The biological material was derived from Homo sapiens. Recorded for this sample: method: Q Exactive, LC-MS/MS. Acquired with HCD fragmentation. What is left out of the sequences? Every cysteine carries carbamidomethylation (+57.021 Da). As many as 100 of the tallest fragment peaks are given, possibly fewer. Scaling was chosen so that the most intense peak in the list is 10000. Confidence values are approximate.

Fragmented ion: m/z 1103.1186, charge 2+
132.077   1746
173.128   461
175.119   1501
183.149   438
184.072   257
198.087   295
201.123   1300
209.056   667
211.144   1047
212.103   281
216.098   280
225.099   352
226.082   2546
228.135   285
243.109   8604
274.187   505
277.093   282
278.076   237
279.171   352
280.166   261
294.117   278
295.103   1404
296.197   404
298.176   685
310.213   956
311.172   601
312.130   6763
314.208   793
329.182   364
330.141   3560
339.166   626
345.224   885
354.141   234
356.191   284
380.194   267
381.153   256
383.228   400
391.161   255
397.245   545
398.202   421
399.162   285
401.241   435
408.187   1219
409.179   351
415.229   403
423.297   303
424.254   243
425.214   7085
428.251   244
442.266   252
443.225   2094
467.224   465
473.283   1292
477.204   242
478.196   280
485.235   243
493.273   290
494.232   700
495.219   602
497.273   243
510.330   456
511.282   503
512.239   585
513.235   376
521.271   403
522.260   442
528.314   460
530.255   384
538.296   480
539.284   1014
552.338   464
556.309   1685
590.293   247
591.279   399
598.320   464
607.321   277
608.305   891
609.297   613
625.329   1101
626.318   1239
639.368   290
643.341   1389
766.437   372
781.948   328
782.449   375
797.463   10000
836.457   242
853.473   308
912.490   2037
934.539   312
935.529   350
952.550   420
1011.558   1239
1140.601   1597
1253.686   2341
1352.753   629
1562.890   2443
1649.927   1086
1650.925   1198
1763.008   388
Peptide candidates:
1) NQSLLSPLVLEVDPNIQAVR - almost certain
Mods: none; Calculated mass: 2204.2165 Da; Precursor mass error: +2.8 ppm; Matched intensity: 80%; From protein: Keratin, type II cytoskeletal 8 (KRT8, P05787); Protein positions: 69-88; Measured neutral mass: 2204.223 Da; Order taken from the database: N1-Q2, P7-L8, P14-I16
Annotation: 797.46 y7 | 243.11 b2 | 425.21 b4-H2O | 312.13 b3-H2O | 330.14 b3 | 226.08 b2-NH3 | 1562.89 y14 | 1253.69 y11 | 443.23 b4 | 912.49 y8 | 556.31 b5 | 1140.60 y10 | 175.12 y1 | 643.34 b6 | 201.12 int SL | 473.28 y4 | 626.32 b6-NH3 | 1011.56 y9 | 1650.93 y15 13C | 625.33 b6-H2O | 1649.93 y15 | 211.14 int PL | 539.28 b5-NH3 | 310.21 int PLV | 345.22 y3 | 314.21 int SLL | 298.18 int LSP | 1352.75 y12 | 311.17 int QSL-H2O | 397.25 int SPLV | 274.19 y2 | 538.30 b5-H2O | 552.34 int PLVLE | 173.13 int SL-CO | 528.31 a5 | 183.15 int PL-CO | 401.24 int SLLS | 952.55 b9 | 296.20 int SLL-H2O | 415.23 a4 | 1763.01 y16 | 782.45 y14²⁺ 13C | 329.18 int QSL | 225.10 b2-H2O | 781.95 y14²⁺ | 934.54 b9-H2O | 853.47 b8 | 423.30 int PLVL | 198.09 int QS-H2O | 228.14 int NI | 356.19 int NIQ | 212.10 int PN | 216.10 int QS | 280.17 int LSP-H2O | 442.27 int QSLL | 836.46 b8-NH3